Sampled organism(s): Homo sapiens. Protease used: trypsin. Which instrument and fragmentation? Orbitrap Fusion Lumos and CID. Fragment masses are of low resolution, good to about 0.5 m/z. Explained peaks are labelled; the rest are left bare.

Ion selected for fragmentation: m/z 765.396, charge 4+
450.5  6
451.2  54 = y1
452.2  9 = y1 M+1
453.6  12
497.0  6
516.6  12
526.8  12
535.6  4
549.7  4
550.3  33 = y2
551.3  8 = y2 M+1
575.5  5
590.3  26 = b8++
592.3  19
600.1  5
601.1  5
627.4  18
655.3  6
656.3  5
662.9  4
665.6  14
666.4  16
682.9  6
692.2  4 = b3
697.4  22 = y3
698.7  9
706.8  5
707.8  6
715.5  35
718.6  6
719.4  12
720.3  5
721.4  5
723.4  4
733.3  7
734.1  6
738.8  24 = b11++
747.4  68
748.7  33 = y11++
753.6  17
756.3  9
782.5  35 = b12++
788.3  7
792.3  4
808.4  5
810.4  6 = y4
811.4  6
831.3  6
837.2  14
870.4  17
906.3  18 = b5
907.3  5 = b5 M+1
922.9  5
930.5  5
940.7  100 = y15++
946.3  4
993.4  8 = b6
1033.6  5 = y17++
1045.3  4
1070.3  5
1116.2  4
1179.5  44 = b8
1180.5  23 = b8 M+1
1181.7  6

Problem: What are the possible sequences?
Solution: (+304.21)-EEEDVSGEPEASPSADTTILFVK(+304.21)
Reliability: 99%

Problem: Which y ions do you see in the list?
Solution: y1, y2, y3, y4, y11, y15 and y17.

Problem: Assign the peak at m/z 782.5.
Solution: The ion observed at m/z 782.5 is b12++. It represents the first 12 residues (EEEDVSGEPEAS), charge 2+.

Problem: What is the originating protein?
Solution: Translocon-associated protein subunit alpha (SSR1, P43307), residues 69 to 91.